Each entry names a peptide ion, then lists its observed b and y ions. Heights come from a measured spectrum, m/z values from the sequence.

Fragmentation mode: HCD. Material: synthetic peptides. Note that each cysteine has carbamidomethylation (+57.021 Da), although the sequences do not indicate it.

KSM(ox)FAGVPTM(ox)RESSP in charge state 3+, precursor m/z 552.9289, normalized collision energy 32
116.071 100% [y(1)], 203.103 46% [y(2)], 216.134 2% [b(2)], 290.135 1% [y(3)], 291.141 3% [b(5) 2+], 319.652 4% [b(6) 2+]
363.170 4% [b(3)], 369.186 3% [b(7) 2+], 460.711 69% [y(8) 2+], 510.238 7% [b(4)], 510.245 7% [y(9) 2+], 575.278 7% [y(5)]
581.275 11% [b(5)], 638.297 58% [b(6)], 684.326 2% [b(12) 2+], 722.314 10% [y(6)], 727.842 6% [b(13) 2+], 737.365 40% [b(7)]
771.358 14% [b(14) 2+], 823.361 17% [y(7)], 920.414 31% [y(8)]

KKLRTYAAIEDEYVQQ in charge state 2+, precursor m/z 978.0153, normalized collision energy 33
147.076 100% [y(1)], 275.135 31% [y(2)], 466.787 23% [b(8) 2+], 523.329 27% [b(9) 2+], 526.382 9% [b(4)], 587.851 16% [b(10) 2+]
645.364 48% [b(11) 2+], 709.886 46% [b(12) 2+], 791.417 10% [b(13) 2+], 861.531 11% [b(7)], 932.568 43% [b(8)]

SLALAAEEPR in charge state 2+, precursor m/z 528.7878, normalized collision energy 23
201.123 42% [b(2)], 272.160 65% [b(3)], 336.669 1% [y(6) 2+], 385.245 23% [b(4)], 393.211 6% [y(7) 2+], 401.214 8% [y(3)]
428.730 18% [y(8) 2+], 456.282 17% [b(5)], 485.272 1% [y(9) 2+], 527.319 4% [b(6)], 530.257 24% [y(4)], 601.294 70% [y(5)]
656.361 3% [b(7)], 672.331 100% [y(6)], 785.404 43% [b(8)], 785.415 43% [y(7)], 856.452 66% [y(8)]

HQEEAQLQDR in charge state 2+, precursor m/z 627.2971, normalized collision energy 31
175.119 22% [y(1)], 266.125 46% [b(2)], 290.146 4% [y(2)], 365.696 1% [y(6) 2+], 395.167 7% [b(3)], 418.204 10% [y(3)]
524.210 6% [b(4)], 531.289 13% [y(4)], 558.768 4% [y(9) 2+], 595.247 5% [b(5)], 659.347 11% [y(5)], 723.306 7% [b(6)]
730.384 22% [y(6)], 836.390 3% [b(7)], 859.427 29% [y(7)], 964.448 3% [b(8)], 988.469 100% [y(8)], 1079.475 6% [b(9)]
1116.528 61% [y(9)]

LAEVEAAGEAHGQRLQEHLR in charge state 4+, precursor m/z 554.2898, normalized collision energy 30
175.119 4% [y(1)], 185.128 30% [b(2)], 314.171 27% [b(3)], 448.913 4% [y(11) 3+], 476.278 4% [y(7) 2+], 534.613 17% [y(14) 3+]
542.282 3% [b(5)], 554.285 100% [b(16) 3+], 558.292 24% [y(15) 3+], 568.818 9% [y(9) 2+], 601.307 17% [y(16) 3+], 634.329 14% [y(17) 3+]
637.347 13% [y(10) 2+], 672.866 14% [y(11) 2+], 677.344 7% [y(18) 3+], 684.356 6% [b(7)], 701.023 4% [y(19) 3+], 737.387 5% [y(12) 2+]
765.898 40% [y(13) 2+], 766.894 16% [b(15) 2+], 801.416 42% [y(14) 2+], 836.935 39% [y(15) 2+], 901.456 31% [y(16) 2+], 950.990 4% [y(17) 2+]

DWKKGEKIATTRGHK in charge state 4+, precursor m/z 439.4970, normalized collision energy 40
147.113 100% [y(1)], 341.193 13% [y(3)], 350.198 20% [y(6) 2+], 385.717 32% [y(7) 2+], 442.259 19% [y(8) 2+], 598.342 14% [y(5)]
599.339 40% [y(11) 2+], 663.386 43% [y(12) 2+], 699.390 33% [y(6)], 770.427 77% [y(7)], 883.511 31% [y(8)]

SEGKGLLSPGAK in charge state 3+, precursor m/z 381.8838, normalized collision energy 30
147.113 19% [y(1)], 186.616 36% [y(4) 2+], 217.082 23% [b(2)], 218.150 14% [y(2)], 230.132 8% [y(5) 2+], 275.171 33% [y(3)]
372.224 100% [y(4)], 402.198 2% [b(4)], 435.774 4% [y(9) 2+], 459.256 45% [y(5)], 464.285 10% [y(10) 2+], 528.806 3% [y(11) 2+]
572.304 28% [b(6)], 685.388 11% [b(7)], 742.446 32% [y(8)]

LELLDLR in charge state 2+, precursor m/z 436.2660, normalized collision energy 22
175.119 1% [y(1)], 243.134 64% [b(2)], 258.661 1% [y(4) 2+], 288.203 21% [y(2)], 315.203 5% [y(5) 2+], 356.218 10% [b(3)]
379.724 1% [y(6) 2+], 403.230 12% [y(3)], 469.302 1% [b(4)], 516.314 24% [y(4)], 584.329 2% [b(5)], 629.398 100% [y(5)]
758.441 21% [y(6)]

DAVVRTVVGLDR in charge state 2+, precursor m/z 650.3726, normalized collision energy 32
175.119 48% [y(1)], 187.071 10% [b(2)], 286.140 16% [b(3)], 290.146 2% [y(2)], 371.216 1% [b(7) 2+], 385.208 3% [b(4)]
403.230 1% [y(3)], 449.261 1% [b(9) 2+], 458.272 2% [y(8) 2+], 460.251 7% [y(4)], 507.806 2% [y(9) 2+], 541.309 4% [b(5)]
557.341 3% [y(10) 2+], 559.320 8% [y(5)], 592.859 100% [y(11) 2+], 642.357 12% [b(6)], 658.388 6% [y(6)], 741.425 5% [b(7)]
759.436 14% [y(7)], 840.494 7% [b(8)], 897.515 5% [b(9)], 1010.599 8% [b(10)], 1125.626 27% [b(11)]

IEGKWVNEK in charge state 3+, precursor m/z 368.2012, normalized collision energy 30
147.113 38% [y(1)], 243.134 8% [b(2)], 276.155 23% [y(2)], 390.198 69% [y(3)], 402.224 13% [y(6) 2+], 430.735 23% [y(7) 2+]
489.267 60% [y(4)], 495.256 11% [y(8) 2+], 614.330 1% [b(5)], 675.346 100% [y(5)], 803.441 4% [y(6)], 860.462 4% [y(7)]

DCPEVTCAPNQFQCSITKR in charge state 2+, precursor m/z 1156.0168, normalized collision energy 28
175.119 8% [y(1)], 276.065 9% [b(2)], 404.262 8% [y(3)], 502.160 9% [b(4)], 601.229 10% [b(5)], 855.906 25% [y(14) 2+]
892.467 6% [y(7)], 933.344 22% [b(8)], 1018.488 100% [y(17) 2+], 1098.503 61% [y(18) 2+], 1378.690 56% [y(11)], 1449.727 13% [y(12)]
1710.805 9% [y(14)]